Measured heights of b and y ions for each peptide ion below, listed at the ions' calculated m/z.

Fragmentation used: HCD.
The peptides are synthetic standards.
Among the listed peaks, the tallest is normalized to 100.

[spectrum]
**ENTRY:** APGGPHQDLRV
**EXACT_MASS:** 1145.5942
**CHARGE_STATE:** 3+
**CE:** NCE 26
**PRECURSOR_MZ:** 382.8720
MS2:
118.086[7%] "y(1)"
169.097[6%] "b(2)"
315.682[4%] "y(5)^2"
384.212[5%] "y(6)^2"
387.271[29%] "y(3)"
432.738[11%] "y(7)^2"
461.249[12%] "y(8)^2"
489.759[100%] "y(9)^2"
538.286[43%] "y(10)^2"
630.357[19%] "y(5)"
767.416[6%] "y(6)"

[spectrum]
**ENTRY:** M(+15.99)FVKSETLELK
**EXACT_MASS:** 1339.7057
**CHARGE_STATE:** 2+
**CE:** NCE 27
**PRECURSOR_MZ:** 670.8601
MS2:
147.113[52%] "y(1)"
260.197[100%] "y(2)"
295.111[67%] "b(2)"
302.189[2%] "y(5)^2"
389.239[13%] "y(3)"
394.180[70%] "b(3)"
474.274[8%] "y(8)^2"
476.744[5%] "b(8)^2"
502.324[7%] "y(4)"
522.274[3%] "b(4)"
523.808[18%] "y(9)^2"
541.265[27%] "b(9)^2"
597.342[13%] "y(10)^2"
603.371[13%] "y(5)"
609.307[6%] "b(5)"
732.414[11%] "y(6)"
738.349[9%] "b(6)"
819.446[71%] "y(7)"
839.397[10%] "b(7)"
947.541[85%] "y(8)"
952.481[14%] "b(8)"
1046.609[47%] "y(9)"
1081.523[60%] "b(9)"
1193.678[5%] "y(10)"
1194.608[21%] "b(10)"

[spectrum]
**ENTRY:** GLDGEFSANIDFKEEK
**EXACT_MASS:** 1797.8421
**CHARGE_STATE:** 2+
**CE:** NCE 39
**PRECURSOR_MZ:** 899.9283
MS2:
147.113[39%] "y(1)"
171.113[73%] "b(2)"
286.140[55%] "b(3)"
343.161[54%] "b(4)"
405.198[65%] "y(3)"
472.204[12%] "b(5)"
533.293[85%] "y(4)"
680.361[100%] "y(5)"
795.388[66%] "y(6)"
908.472[17%] "y(7)"
1022.515[26%] "y(8)"
1093.552[30%] "y(9)"
1180.584[41%] "y(10)"
1327.653[20%] "y(11)"

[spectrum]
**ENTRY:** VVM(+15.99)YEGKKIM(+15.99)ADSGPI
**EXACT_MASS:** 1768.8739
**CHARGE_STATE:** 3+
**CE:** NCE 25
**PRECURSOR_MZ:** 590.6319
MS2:
132.102[1%] "y(1)"
199.144[6%] "b(2)"
229.155[26%] "y(2)"
286.176[2%] "y(3)"
346.180[11%] "b(3)"
373.208[1%] "y(4)"
509.243[3%] "b(4)"
559.272[1%] "y(6)"
566.805[1%] "y(11)^2"
606.312[1%] "b(10)^2"
638.285[4%] "b(5)"
641.830[1%] "b(11)^2"
695.307[1%] "b(6)"
699.344[2%] "b(12)^2"
706.308[1%] "y(7)"
712.858[2%] "y(13)^2"
742.860[2%] "b(13)^2"
771.371[100%] "b(14)^2"
786.376[7%] "y(14)^2"
819.897[1%] "b(15)^2"
823.402[1%] "b(7)"
835.910[2%] "y(15)^2"
1064.581[1%] "b(9)"

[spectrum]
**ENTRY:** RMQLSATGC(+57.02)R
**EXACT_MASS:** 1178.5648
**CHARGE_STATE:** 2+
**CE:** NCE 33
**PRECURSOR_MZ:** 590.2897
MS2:
175.119[100%] "y(1)"
288.149[8%] "b(2)"
308.665[3%] "b(5)^2"
392.171[6%] "y(3)"
394.708[2%] "b(7)^2"
423.219[2%] "b(8)^2"
493.219[6%] "y(4)"
529.292[12%] "b(4)"
564.256[12%] "y(5)"
616.324[13%] "b(5)"
651.288[22%] "y(6)"
687.361[24%] "b(6)"
764.372[17%] "y(7)"
788.408[25%] "b(7)"
845.430[27%] "b(8)"
892.431[29%] "y(8)"
1005.460[27%] "b(9)"
1023.471[53%] "y(9)"

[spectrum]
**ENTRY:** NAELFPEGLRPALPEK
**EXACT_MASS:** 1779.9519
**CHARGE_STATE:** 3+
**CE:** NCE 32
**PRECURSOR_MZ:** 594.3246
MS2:
147.113[10%] "y(1)"
186.087[27%] "b(2)"
276.155[2%] "y(2)"
315.130[20%] "b(3)"
373.208[26%] "y(3)"
428.214[3%] "b(4)"
486.292[2%] "y(4)"
490.798[4%] "y(9)^2"
555.319[3%] "y(10)^2"
603.846[100%] "y(11)^2"
654.382[4%] "y(6)"
677.380[44%] "y(12)^2"
733.922[16%] "y(13)^2"
798.443[19%] "y(14)^2"
810.483[2%] "y(7)"
833.962[1%] "y(15)^2"
980.589[6%] "y(9)"
1109.631[4%] "y(10)"
1206.684[26%] "y(11)"
1353.753[2%] "y(12)"

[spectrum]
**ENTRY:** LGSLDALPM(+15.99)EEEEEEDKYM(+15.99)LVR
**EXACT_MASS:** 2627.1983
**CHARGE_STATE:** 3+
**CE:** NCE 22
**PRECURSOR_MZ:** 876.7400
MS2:
171.113[4%] "b(2)"
175.119[2%] "y(1)"
258.145[8%] "b(3)"
371.229[4%] "b(4)"
413.236[4%] "y(6)^2"
486.256[13%] "b(5)"
557.293[11%] "b(6)"
670.377[19%] "b(7)"
979.922[100%] "y(15)^2"
1036.464[23%] "y(16)^2"
1071.982[16%] "y(17)^2"
1129.496[23%] "y(18)^2"
1186.038[3%] "y(19)^2"
1258.064[3%] "y(21)^2"

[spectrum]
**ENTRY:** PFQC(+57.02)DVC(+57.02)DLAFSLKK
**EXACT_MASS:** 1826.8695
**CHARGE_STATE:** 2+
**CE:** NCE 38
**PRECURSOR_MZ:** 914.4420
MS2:
147.113[24%] "y(1)"
245.128[100%] "b(2)"
275.208[53%] "y(2)"
373.187[60%] "b(3)"
388.292[23%] "y(3)"
475.324[44%] "y(4)"
533.218[14%] "b(4)"
622.392[43%] "y(5)"
648.245[38%] "b(5)"
693.429[31%] "y(6)"
747.313[19%] "b(6)"
806.513[28%] "y(7)"
921.540[18%] "y(8)"
1022.371[32%] "b(8)"
1081.571[36%] "y(9)"
1135.455[8%] "b(9)"
1180.639[15%] "y(10)"
1295.666[13%] "y(11)"
1455.697[20%] "y(12)"
1583.756[4%] "y(13)"

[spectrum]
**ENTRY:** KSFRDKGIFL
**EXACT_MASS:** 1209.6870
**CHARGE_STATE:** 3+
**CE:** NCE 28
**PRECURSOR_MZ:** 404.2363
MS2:
132.102[100%] "y(1)"
216.134[3%] "b(2)"
279.170[41%] "y(2)"
381.716[3%] "b(6)^2"
410.227[7%] "b(7)^2"
466.769[40%] "b(8)^2"
498.287[7%] "y(8)^2"
519.304[7%] "b(4)"
540.303[49%] "b(9)^2"
541.803[50%] "y(9)^2"
634.331[13%] "b(5)"
762.426[5%] "b(6)"
819.447[9%] "b(7)"
932.531[5%] "b(8)"

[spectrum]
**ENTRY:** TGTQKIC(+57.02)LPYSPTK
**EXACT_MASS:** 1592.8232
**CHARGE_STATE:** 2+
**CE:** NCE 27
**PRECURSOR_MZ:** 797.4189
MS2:
147.113[12%] "y(1)"
159.076[7%] "b(2)"
248.160[6%] "y(2)"
260.124[6%] "b(3)"
345.213[77%] "y(3)"
388.183[25%] "b(4)"
432.245[32%] "y(4)"
516.278[20%] "b(5)"
595.309[6%] "y(5)"
603.831[11%] "y(10)^2"
629.362[47%] "b(6)"
667.860[12%] "y(11)^2"
692.361[100%] "y(6)"
718.384[14%] "y(12)^2"
724.366[2%] "b(13)^2"
746.895[11%] "y(13)^2"
789.392[78%] "b(7)"
805.445[22%] "y(7)"
902.476[47%] "b(8)"
965.476[75%] "y(8)"
999.529[3%] "b(9)"
1078.560[77%] "y(9)"
1162.593[12%] "b(10)"
1206.655[31%] "y(10)"
1249.625[23%] "b(11)"
1334.714[3%] "y(11)"
1447.725[3%] "b(13)"

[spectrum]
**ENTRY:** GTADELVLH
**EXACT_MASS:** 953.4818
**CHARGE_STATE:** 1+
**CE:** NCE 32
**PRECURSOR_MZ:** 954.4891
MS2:
156.077[100%] "y(1)"
159.076[5%] "b(2)"
230.114[2%] "b(3)"
269.161[71%] "y(2)"
345.140[18%] "b(4)"
368.229[25%] "y(3)"
474.183[24%] "b(5)"
481.313[9%] "y(4)"
587.267[33%] "b(6)"
610.356[5%] "y(5)"
686.336[19%] "b(7)"
725.383[2%] "y(6)"
796.420[1%] "y(7)"
799.420[3%] "b(8)"

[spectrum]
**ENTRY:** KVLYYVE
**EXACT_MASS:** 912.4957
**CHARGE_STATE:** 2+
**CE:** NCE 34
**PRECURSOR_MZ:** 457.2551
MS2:
148.060[100%] "y(1)"
228.171[4%] "b(2)"
247.129[12%] "y(2)"
341.255[10%] "b(3)"
410.192[1%] "y(3)"
504.318[24%] "b(4)"
667.381[32%] "b(5)"
766.450[6%] "b(6)"